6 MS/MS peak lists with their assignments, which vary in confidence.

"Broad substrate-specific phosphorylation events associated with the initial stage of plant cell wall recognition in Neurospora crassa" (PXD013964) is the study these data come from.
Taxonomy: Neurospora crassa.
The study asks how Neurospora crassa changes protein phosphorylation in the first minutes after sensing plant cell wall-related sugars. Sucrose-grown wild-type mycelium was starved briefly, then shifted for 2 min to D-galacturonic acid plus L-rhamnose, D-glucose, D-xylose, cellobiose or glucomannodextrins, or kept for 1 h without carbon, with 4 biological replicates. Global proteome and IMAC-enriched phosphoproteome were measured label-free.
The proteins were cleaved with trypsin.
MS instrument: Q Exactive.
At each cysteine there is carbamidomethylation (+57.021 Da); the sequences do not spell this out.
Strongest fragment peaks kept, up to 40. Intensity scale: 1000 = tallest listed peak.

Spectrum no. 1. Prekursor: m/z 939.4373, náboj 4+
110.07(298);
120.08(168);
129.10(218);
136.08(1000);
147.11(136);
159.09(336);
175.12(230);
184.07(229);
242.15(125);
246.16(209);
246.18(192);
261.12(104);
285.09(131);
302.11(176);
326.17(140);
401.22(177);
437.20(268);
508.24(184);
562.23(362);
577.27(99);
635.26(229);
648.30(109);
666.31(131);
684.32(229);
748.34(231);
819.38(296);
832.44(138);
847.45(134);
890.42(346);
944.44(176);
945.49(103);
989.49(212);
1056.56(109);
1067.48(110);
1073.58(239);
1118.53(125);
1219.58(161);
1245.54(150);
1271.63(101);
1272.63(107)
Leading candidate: EPLDASAPYWDYVIGNEGEAAAYAESHGLNTTDVK via the M+1 peak
Match confidence: low
Assignments:
110.07(298) "Imm-H";
120.08(168) "?";
129.10(218) "y1-H2O";
136.08(1000) "Imm-Y";
147.11(136) "y1";
159.09(336) "Imm-W";
175.12(230) "?";
184.07(229) "?";
242.15(125) "?";
246.16(209) "?";
246.18(192) "y2";
261.12(104) "internal-PY";
285.09(131) "?";
302.11(176) "internal-WD";
326.17(140) "internal-PLD";
401.22(177) "?";
437.20(268) "b4-H2O";
508.24(184) "b5-H2O";
562.23(362) "internal-PYWD";
577.27(99) "?";
635.26(229) "?";
648.30(109) "?";
666.31(131) "b7-H2O";
684.32(229) "b7";
748.34(231) "?";
819.38(296) "?";
832.44(138) "?";
847.45(134) "y8";
890.42(346) "?";
944.44(176) "b9";
945.49(103) "?";
989.49(212) "?";
1056.56(109) "?";
1067.48(110) "y21++";
1073.58(239) "?";
1118.53(125) "?";
1219.58(161) "?";
1245.54(150) "b11";
1271.63(101) "y12";
1272.63(107) "y12 isotope"

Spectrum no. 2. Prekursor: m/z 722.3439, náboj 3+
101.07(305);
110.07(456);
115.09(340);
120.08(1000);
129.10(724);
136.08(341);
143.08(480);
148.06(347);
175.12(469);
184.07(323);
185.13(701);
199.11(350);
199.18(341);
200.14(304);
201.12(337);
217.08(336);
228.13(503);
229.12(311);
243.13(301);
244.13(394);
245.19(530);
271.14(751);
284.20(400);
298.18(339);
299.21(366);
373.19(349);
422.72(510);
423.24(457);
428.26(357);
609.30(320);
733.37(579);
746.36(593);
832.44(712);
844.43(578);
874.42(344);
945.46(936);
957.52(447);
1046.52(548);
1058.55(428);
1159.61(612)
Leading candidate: VGNLEDFETTIAQHADTFR via the M+1 peak
Match confidence: high
Competing matches: VGN[+0.9840]LEDFETTIAQHADTFR, very low
A deamidated peptide is hard to tell from a heavier isotope of the unmodified one.
Theoretical neutral mass: 2163.0233 Da
Assignments (top candidate):
101.07(305) "Imm-Q";
110.07(456) "Imm-H";
115.09(340) "?";
120.08(1000) "Imm-F";
129.10(724) "a2";
136.08(341) "?";
143.08(480) "?";
148.06(347) "?";
175.12(469) "y1";
184.07(323) "?";
185.13(701) "?";
199.11(350) "?";
199.18(341) "?";
200.14(304) "?";
201.12(337) "?";
217.08(336) "?";
228.13(503) "?";
229.12(311) "?";
243.13(301) "?";
244.13(394) "?";
245.19(530) "?";
271.14(751) "b3";
284.20(400) "?";
298.18(339) "?";
299.21(366) "?";
373.19(349) "?";
422.72(510) "?";
423.24(457) "y3";
428.26(357) "?";
609.30(320) "y5";
733.37(579) "?";
746.36(593) "y6";
832.44(712) "?";
844.43(578) "?";
874.42(344) "y7";
945.46(936) "y8";
957.52(447) "?";
1046.52(548) "?";
1058.55(428) "y9";
1159.61(612) "y10"

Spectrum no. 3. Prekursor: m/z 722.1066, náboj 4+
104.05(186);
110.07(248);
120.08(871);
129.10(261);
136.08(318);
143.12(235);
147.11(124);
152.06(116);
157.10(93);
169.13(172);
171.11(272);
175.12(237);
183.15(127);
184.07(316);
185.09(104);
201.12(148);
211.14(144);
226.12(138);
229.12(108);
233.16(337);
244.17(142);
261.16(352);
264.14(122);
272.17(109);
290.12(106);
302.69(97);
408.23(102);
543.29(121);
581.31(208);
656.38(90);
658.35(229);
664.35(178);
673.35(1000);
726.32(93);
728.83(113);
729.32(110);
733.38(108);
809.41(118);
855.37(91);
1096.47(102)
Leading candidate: none found

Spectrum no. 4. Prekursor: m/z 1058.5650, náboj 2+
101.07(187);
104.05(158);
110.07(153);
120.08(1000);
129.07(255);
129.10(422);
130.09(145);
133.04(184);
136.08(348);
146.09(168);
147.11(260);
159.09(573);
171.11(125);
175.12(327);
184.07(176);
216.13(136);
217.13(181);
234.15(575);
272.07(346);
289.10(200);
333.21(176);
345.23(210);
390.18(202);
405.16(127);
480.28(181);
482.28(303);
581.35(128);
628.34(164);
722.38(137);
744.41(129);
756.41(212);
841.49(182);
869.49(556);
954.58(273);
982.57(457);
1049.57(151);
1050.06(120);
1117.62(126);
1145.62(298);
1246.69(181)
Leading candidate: RSTPSVAGIIYTFGGQFVSK via the M+1 peak
Match confidence: very high
Theoretical neutral mass: 2114.1160 Da
Assignments:
101.07(187) "Imm-Q";
104.05(158) "?";
110.07(153) "?";
120.08(1000) "Imm-F";
129.07(255) "internal-AG";
129.10(422) "y1-H2O";
130.09(145) "y1-NH3";
133.04(184) "?";
136.08(348) "Imm-Y";
146.09(168) "?";
147.11(260) "y1";
159.09(573) "?";
171.11(125) "internal-VA";
175.12(327) "?";
184.07(176) "?";
216.13(136) "y2-H2O";
217.13(181) "?";
234.15(575) "y2";
272.07(346) "?";
289.10(200) "?";
333.21(176) "y3";
345.23(210) "?";
390.18(202) "internal-FGGQ";
405.16(127) "?";
480.28(181) "y4";
482.28(303) "?";
581.35(128) "?";
628.34(164) "b6";
722.38(137) "y7";
744.41(129) "?";
756.41(212) "b8";
841.49(182) "a9";
869.49(556) "b9";
954.58(273) "a10";
982.57(457) "b10";
1049.57(151) "prec-NH3++";
1050.06(120) "?";
1117.62(126) "?";
1145.62(298) "?";
1246.69(181) "b12"

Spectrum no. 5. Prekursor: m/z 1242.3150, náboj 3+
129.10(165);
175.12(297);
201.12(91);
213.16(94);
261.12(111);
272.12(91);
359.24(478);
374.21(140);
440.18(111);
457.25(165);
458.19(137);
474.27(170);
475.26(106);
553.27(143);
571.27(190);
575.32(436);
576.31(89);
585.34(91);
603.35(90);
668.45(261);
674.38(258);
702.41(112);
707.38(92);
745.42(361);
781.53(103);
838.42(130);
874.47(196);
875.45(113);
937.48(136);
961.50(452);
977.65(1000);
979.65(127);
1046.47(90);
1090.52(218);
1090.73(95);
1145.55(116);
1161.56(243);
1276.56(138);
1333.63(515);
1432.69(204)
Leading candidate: VSAAVAHAMVMTASQFDALSDDEVDALPVLPLVIAR via the M+2 peak
Match confidence: high
Theoretical neutral mass: 3721.9059 Da
Assignments:
129.10(165) "?";
175.12(297) "y1";
201.12(91) "?";
213.16(94) "?";
261.12(111) "?";
272.12(91) "?";
359.24(478) "y3";
374.21(140) "?";
440.18(111) "?";
457.25(165) "?";
458.19(137) "?";
474.27(170) "?";
475.26(106) "?";
553.27(143) "?";
571.27(190) "?";
575.32(436) "?";
576.31(89) "?";
585.34(91) "?";
603.35(90) "?";
668.45(261) "y6";
674.38(258) "?";
702.41(112) "?";
707.38(92) "b8";
745.42(361) "?";
781.53(103) "y7";
838.42(130) "b9";
874.47(196) "?";
875.45(113) "?";
937.48(136) "b10";
961.50(452) "?";
977.65(1000) "y9";
979.65(127) "?";
1046.47(90) "?";
1090.52(218) "?";
1090.73(95) "y10";
1145.55(116) "?";
1161.56(243) "?";
1276.56(138) "?";
1333.63(515) "?";
1432.69(204) "?"

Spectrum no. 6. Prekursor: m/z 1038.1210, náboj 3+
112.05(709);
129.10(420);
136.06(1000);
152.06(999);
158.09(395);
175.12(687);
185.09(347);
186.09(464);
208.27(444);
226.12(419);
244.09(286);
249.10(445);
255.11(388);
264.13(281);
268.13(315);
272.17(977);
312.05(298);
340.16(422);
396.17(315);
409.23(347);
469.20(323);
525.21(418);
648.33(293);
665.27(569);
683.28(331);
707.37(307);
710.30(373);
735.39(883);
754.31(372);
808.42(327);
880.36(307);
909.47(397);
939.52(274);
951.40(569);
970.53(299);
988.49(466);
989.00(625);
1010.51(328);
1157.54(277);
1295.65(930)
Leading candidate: NASSAS[+79.9663]AQPNDSQFQQNSFTGQPTQHPR via the M+2 peak
Match confidence: very low
Competing matches: NAS[+79.9663]SASAQPNDSQFQQNSFTGQPTQHPR via the M+2 peak, very low; NASS[+79.9663]ASAQPNDSQFQQNSFTGQPTQHPR via the M+2 peak, very low
The doubt is over which residue is modified.
Assignments (top candidate):
112.05(709) "?";
129.10(420) "?";
136.06(1000) "?";
152.06(999) "?";
158.09(395) "a2";
175.12(687) "y1";
185.09(347) "?";
186.09(464) "b2";
208.27(444) "?";
226.12(419) "?";
244.09(286) "?";
249.10(445) "?";
255.11(388) "b3-H2O";
264.13(281) "?";
268.13(315) "?";
272.17(977) "y2";
312.05(298) "?";
340.16(422) "internal-QPN";
396.17(315) "?";
409.23(347) "y3";
469.20(323) "?";
525.21(418) "?";
648.33(293) "?";
665.27(569) "?";
683.28(331) "?";
707.37(307) "?";
710.30(373) "?";
735.39(883) "y6";
754.31(372) "?";
808.42(327) "?";
880.36(307) "?";
909.47(397) "?";
939.52(274) "?";
951.40(569) "?";
970.53(299) "?";
988.49(466) "?";
989.00(625) "?";
1010.51(328) "?";
1157.54(277) "y20++";
1295.65(930) "?"